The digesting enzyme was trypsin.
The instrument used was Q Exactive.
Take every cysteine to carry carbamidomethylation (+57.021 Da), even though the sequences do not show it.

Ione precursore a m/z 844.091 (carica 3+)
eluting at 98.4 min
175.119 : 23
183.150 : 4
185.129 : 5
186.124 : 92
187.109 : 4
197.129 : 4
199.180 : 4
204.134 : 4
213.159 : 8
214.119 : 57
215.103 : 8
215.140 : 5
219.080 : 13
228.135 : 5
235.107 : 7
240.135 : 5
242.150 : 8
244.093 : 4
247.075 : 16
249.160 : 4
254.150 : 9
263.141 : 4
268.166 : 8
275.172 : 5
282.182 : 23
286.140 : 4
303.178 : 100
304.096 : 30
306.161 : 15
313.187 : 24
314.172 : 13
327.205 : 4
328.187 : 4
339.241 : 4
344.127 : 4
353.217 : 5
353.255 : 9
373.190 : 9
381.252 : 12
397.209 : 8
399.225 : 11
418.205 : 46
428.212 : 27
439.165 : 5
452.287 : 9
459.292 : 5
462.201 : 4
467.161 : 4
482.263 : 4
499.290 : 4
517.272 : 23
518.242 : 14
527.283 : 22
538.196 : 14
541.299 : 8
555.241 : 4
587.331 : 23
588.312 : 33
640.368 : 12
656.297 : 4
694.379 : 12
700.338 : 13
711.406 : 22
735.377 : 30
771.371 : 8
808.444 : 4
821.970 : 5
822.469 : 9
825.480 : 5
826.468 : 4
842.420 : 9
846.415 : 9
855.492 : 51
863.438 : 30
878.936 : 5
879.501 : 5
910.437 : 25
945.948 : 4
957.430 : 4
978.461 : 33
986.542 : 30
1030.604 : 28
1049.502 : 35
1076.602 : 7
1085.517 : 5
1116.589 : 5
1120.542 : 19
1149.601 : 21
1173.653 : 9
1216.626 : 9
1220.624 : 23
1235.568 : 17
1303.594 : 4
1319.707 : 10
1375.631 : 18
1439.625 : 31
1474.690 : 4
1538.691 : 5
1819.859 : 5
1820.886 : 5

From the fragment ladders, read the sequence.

The neutral mass is 2529.251 Da for the 3+ precursor at m/z 844.091.

The y-ion series, read from the C-terminus, with a start of 19.018 (water plus a proton):
y1 175.119: +156.101 = R
y2 303.178: +128.059 = Q
y3 418.205: +115.027 = D
y4 517.272: +99.067 = V
y5 588.312: +71.040 = A
y6 735.377: +147.065 = F
y7 863.438: +128.061 = Q
y8 978.461: +115.023 = D
y9 1049.502: +71.041 = A
y10 1120.542: +71.040 = A
y11 1235.568: +115.026 = D
y13 1439.625: +204.057 = possibly G + M(+15.99) (order not shown)
y14 1538.691: +99.066 = V
y(n) 1819.859: +281.168 = a gap of unknown composition
Taking the last y ion from MH+ leaves 710.40 = a gap of unknown composition

b series, read from the N-terminus, starting from a proton (1.007):
b2 214.119: +213.112 = possibly G + R, or N + V (order not shown)
b3 313.187: +99.068 = V
b4 428.212: +115.025 = D
b5 527.283: +99.071 = V
b6 640.368: +113.085 = L/I
b7 711.406: +71.038 = A
b9 879.501: +168.095 = possibly A + P (order not shown)

Joining the ladders at b 879.501 and y 1538.691: 113.07 = L/I

So far the sequence reads [213.112]VDVLA[168.095]LV[204.057]DAADQFAVDQR, with masses in place of the unread parts. Any L could be I.

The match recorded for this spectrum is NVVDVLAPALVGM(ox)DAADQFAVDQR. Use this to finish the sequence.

- NV: calculated 213.111, observed 213.112
- PA: calculated 168.090, observed 168.095
- GM(ox): calculated 204.057, observed 204.057
The whole peptide comes to 2529.253 Da, against 2529.251 measured.

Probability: 99%
Annotation: 175.119 y1, 185.129 LA internal, 186.124 a2, 187.109 VD-CO internal, 213.159 VL internal, 214.119 b2, 215.103 VD internal, 240.135 APA internal, 244.093 DQ internal, 282.182 LAP internal, 286.140 AVD internal, 303.178 y2, 313.187 b3, 314.172 VVD internal, 328.187 DVL internal, 353.217 LAPA internal, 381.252 VLAP internal, 399.225 DVLA internal, 418.205 y3, 428.212 b4, 462.201 ADQF internal, 499.290 a5, 517.272 y4, 527.283 b5, 588.312 y5, 640.368 b6, 694.379 b7-NH3, 711.406 b7, 735.377 y6, 846.415 y7-NH3, 863.438 y7, 879.501 b9, 910.437 y17^2, 945.948 y18^2, 978.461 y8, 1049.502 y9, 1120.542 y10, 1235.568 y11, 1375.631 y13-CH4SO, 1439.625 y13, 1474.690 y14-CH4SO, 1538.691 y14, 1819.859 y17
Likely interfering peptide: DMGYAYMPIADALAGK (2+), giving 204.134 y2, 247.075 b2, 275.172 y3, 304.096 b3, 459.292 y5, 467.161 b4, 538.196 b5, 855.492 y9, 1149.601 y11